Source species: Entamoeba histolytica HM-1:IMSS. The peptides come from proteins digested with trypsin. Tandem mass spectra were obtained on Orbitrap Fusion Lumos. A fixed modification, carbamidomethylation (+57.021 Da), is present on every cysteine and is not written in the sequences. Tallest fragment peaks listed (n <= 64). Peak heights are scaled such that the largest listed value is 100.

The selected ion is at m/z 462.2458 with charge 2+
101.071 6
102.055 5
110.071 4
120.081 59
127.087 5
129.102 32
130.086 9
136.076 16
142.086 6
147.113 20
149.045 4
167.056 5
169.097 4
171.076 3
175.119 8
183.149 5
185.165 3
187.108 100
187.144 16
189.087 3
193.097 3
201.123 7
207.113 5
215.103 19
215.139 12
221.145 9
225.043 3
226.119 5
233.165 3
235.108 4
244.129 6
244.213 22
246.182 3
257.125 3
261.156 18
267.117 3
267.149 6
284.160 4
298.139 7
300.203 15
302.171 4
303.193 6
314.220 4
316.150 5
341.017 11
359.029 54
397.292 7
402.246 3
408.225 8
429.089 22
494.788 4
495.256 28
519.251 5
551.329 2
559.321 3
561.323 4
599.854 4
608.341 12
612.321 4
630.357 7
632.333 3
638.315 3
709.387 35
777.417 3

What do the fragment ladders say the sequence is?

The precursor ion (m/z 462.2458, charge 2+) has a neutral mass of 922.477 Da.

y ions in order from the C-terminus, measured from water plus a proton (19.018):
y1 147.113: +128.095 = K
y2 261.156: +114.043 = N
y3 408.225: +147.069 = F
y4 495.256: +87.031 = S
y5 608.341: +113.085 = L/I
y6 709.387: +101.046 = T
Taking the last y ion from MH+ leaves 214.10 = a gap that fits D + V (order open)

From the N-terminus, the b series, with one proton (1.007) as its origin:
b2 215.103: +214.096 = a gap that fits D + V (order open)
b3 316.150: +101.047 = T

These steps get as far as <214.096>TLSFNK, leaving the gaps open. L = Leu or Ile.

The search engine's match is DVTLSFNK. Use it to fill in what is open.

214.096 Da is DV, whose residues add up to 214.095.
Its calculated mass is 922.476 Da, and the precursor gives 922.477.

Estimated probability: 99%
Identified fragments: F immonium (120.081), y1-H2O (129.102), y1-NH3 (130.086), y1 (147.113), a2 (187.108), int(TL-CO) (187.144), int(VT) (201.123), int(SF-CO) (207.113), b2 (215.103), int(TL) (215.139), int(SF) (235.108), y2-NH3 (244.129), y2 (261.156), int(TLS-H2O) (284.160), b3-H2O (298.139), int(TLS) (302.171), b3 (316.150), y3 (408.225), y4 (495.256), y5 (608.341), y6 (709.387)